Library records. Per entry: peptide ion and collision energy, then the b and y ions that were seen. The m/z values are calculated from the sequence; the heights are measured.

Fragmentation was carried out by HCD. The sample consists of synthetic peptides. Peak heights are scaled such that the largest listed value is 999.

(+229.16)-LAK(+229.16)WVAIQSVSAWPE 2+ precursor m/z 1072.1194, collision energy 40
148.060 28 y1
245.113 999 y2
343.254 155 b1
414.291 113 b2
431.193 56 y3
620.913 774 b7++
684.942 957 b8++
728.458 647 b9++
771.549 267 b3
777.992 56 b10++
821.508 127 b11++
957.629 225 b4
1056.697 225 b5
1127.734 267 b6
1240.818 113 b7
1368.877 42 b8
1455.909 14 b9

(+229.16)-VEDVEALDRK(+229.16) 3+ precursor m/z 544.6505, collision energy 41
266.692 482 y2++
329.239 184 b1
376.276 482 y1
416.266 425 y5++
458.281 80 b2
530.322 471 y7++
573.308 999 b3
587.835 57 y8++
628.838 46 b9++
652.356 161 y9++
672.377 344 b4
801.419 436 b5
872.456 241 b6
960.568 46 y6
1059.636 69 y7
1100.567 161 b8
1303.706 57 y9

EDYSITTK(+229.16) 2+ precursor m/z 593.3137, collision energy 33
245.077 180 b2
376.276 260 y1
408.140 30 b3
477.323 350 y2
495.172 30 b4
578.371 999 y3
691.455 190 y4
778.487 230 y5

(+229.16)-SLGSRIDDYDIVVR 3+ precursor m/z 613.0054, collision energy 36
175.119 549 y1
274.187 50 y2
317.202 60 b1
365.724 170 b5++
373.256 70 y3
422.266 20 b6++
430.286 70 b2
479.780 430 b7++
486.340 509 y4
537.293 609 b8++
574.340 60 b4
601.367 100 y5
618.825 50 b9++
675.854 40 y11++
676.338 999 b10++
704.365 20 y12++
732.880 300 b11++
760.907 30 y13++
764.430 320 y6
782.414 210 b12++
831.949 80 b13++
879.457 200 y7
994.484 120 y8
1107.568 60 y9
1351.669 20 b10
1464.753 10 b11

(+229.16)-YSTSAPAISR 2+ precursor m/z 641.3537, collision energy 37
175.119 939 y1
262.151 160 y2
375.235 70 y3
445.241 80 y9++
480.266 90 b2
543.325 320 y5
581.313 170 b3
614.362 140 y6
668.345 410 b4
701.394 120 y7
739.382 999 b5
802.442 90 y8
889.474 120 y9
907.472 360 b7
1020.556 110 b8
1107.588 170 b9

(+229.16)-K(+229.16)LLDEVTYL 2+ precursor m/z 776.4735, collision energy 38
295.165 130 y2
396.213 10 y3
464.815 719 b4++
529.337 999 b5++
578.871 519 b6++
587.428 70 b1
629.395 480 b7++
700.512 40 b2
710.926 60 b8++
813.596 30 b3
928.623 120 b4
1057.666 150 b5
1156.734 80 b6
1257.782 40 b7

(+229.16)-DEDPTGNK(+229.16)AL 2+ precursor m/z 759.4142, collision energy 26
345.197 80 b1
474.240 90 b2
560.397 30 y3
589.267 959 b3
658.348 130 b8++
693.867 210 b9++
731.461 40 y5
787.367 20 b5
929.562 999 y7
958.432 40 b7
1044.589 90 y8
1173.631 70 y9

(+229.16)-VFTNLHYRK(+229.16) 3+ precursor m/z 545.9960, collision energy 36
329.239 416 b1
348.224 166 y3++
376.276 999 y1
416.753 250 y4++
471.274 291 b6++
473.295 83 y5++
476.307 208 b2
530.317 125 y6++
552.806 42 b7++
577.355 166 b3
580.841 166 y7++
630.856 166 b8++
654.375 958 y8++
691.398 833 b4
804.482 916 b5
832.499 166 y4
941.541 125 b6
1059.626 42 y6
1104.604 83 b7
1160.674 42 y7
1307.742 83 y8

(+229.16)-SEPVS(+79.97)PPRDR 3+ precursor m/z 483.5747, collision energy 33
175.119 420 y1
290.146 20 y2
317.202 40 b1
320.680 999 y5++
446.247 659 y3
502.239 10 y8++
543.300 90 y4
637.803 10 b9++
640.353 20 y5
642.366 40 b4

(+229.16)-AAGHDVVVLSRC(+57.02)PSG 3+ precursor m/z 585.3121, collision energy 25
260.124 60 y3
283.666 90 b4++
341.180 779 b5++
390.714 999 b6++
420.155 40 y4
429.266 30 b3
440.248 839 b7++
489.782 430 b8++
546.324 110 b9++
566.325 40 b4
576.256 90 y5
663.288 280 y6
667.891 90 b11++
681.352 30 b5
747.906 100 b12++
776.372 290 y7
875.440 380 y8
974.509 260 y9
1073.577 40 y10

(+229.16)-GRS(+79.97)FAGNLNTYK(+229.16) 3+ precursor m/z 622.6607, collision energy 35
222.150 160 b2++
305.649 410 b3++
376.276 999 y1
379.183 70 b4++
414.702 170 b5++
443.213 150 b6++
500.234 569 b7++
539.339 639 y2
556.776 150 b8++
613.798 150 b9++
640.387 539 y3
754.430 519 y4
867.514 150 y5
981.557 70 y6
1038.578 80 y7
1256.684 40 y9

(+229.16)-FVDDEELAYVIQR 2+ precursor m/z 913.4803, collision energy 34
175.119 709 y1
303.178 160 y2
377.239 899 b1
416.262 190 y3
476.307 500 b2
515.330 160 y4
591.334 999 b3
678.393 120 y5
706.361 909 b4
749.430 180 y6
835.404 270 b5
862.515 410 y7
964.446 799 b6
991.557 250 y8
1077.530 280 b7
1120.600 829 y9
1148.567 749 b8
1235.627 879 y10
1311.631 390 b9
1350.654 470 y11
1410.699 260 b10
1449.722 470 y12
1523.783 90 b11
1651.842 110 b12

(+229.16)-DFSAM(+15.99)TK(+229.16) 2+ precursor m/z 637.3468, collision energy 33
345.197 999 b1
376.276 729 y1
477.323 290 y2
492.266 380 b2
579.298 330 b3
624.359 120 y3
650.335 280 b4
695.396 90 y4
782.428 120 y5
797.370 60 b5
898.418 40 b6
929.496 150 y6